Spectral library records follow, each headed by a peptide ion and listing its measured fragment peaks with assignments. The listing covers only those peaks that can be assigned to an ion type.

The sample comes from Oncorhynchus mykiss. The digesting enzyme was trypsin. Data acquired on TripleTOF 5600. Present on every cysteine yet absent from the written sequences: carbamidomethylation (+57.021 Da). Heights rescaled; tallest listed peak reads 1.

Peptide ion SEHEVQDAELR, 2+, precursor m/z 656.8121
354.142, 0.331 (b3)
483.176, 0.379 (b4)
548.766, 0.709 (y9²⁺)
582.252, 0.217 (b5)
603.313, 0.217 (y5)
714.337, 0.108 (y6-NH3)
731.366, 0.542 (y6)
825.350, 0.163 (b7)
830.431, 0.453 (y7)
959.497, 1.000 (y8)
Reliability: 0.99